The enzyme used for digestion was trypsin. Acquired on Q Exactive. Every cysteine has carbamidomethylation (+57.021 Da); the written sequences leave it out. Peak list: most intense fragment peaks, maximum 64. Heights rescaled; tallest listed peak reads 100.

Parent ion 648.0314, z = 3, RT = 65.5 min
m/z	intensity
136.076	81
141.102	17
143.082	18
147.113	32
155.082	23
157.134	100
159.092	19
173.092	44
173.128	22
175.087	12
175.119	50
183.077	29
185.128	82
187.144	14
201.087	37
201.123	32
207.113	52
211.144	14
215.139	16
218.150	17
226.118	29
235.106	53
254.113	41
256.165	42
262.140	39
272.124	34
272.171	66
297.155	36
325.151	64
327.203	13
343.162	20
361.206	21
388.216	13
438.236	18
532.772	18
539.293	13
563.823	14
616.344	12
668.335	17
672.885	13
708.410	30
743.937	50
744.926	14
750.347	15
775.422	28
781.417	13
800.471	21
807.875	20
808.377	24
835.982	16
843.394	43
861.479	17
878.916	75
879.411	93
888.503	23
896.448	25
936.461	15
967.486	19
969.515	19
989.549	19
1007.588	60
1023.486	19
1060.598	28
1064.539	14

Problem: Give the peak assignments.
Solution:
147.113  y1 +K
262.140  y2 +D
361.206  y3 +V
1007.588  y9
616.344  y11^2 +SH
672.885  y12^2 +L
708.410  y13^2 +A
800.471  y15^2 +LA
835.982  y16^2 +A
201.087  b2 +EA
272.124  b3 +A
343.162  b4 +A
563.823  y10-18^2
183.077  b2-18
254.113  b3-18
325.151  b4-18
438.236  b5-18
173.092  a2
256.165  internal-AAL
327.203  internal-AAAL

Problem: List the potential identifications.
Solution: EAAALAALSHPHIVSIVDK [confident, 99%]

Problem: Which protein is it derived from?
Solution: Serine/threonine protein kinase (MXAN_1163, Q1DD50), residues 69 to 87.